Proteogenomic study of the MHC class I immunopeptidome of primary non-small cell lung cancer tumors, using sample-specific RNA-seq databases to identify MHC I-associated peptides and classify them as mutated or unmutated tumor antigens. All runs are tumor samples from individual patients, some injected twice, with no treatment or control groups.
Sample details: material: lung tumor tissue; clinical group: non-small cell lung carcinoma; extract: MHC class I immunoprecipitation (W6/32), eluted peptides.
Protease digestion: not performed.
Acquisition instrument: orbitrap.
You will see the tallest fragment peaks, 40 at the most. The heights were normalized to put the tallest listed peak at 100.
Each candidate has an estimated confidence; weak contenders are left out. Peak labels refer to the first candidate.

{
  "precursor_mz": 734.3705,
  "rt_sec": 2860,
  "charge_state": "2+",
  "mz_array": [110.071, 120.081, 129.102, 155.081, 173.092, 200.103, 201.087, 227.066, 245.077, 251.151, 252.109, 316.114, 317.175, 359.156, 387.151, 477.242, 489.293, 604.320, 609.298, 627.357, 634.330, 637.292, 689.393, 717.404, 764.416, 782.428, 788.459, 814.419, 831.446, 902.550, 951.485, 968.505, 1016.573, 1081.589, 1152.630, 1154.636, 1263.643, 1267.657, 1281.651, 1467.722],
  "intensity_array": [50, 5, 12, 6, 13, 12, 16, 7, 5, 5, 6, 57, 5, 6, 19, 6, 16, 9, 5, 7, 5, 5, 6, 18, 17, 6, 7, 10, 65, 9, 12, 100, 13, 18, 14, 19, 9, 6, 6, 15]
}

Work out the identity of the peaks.
110.071,Imm-H
173.092,a2
201.087,b2
227.066,int ED-H2O
245.077,int ED
251.151,int LH
252.109,int HN
316.114,b3
359.156,a4
387.151,b4
489.293,y3
604.320,y4
609.298,a6
634.330,y10++
637.292,b6
717.404,y5
814.419,y6-NH3
831.446,y6
951.485,y7-NH3
968.505,y7
1081.589,y8
1152.630,y9
1263.643,b11
1267.657,y10

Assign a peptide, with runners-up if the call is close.
AEDALHNLDRKW
P(correct): 99%

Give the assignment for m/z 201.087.
The peak at m/z 201.087 is the ion b2, which here means the first 2 residues (AE), charge 1+.

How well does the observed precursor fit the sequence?
Compared with the calculated m/z (734.3706), the error amounts to -0.1 ppm.

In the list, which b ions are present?
b2, b3, b4, b6 and b11.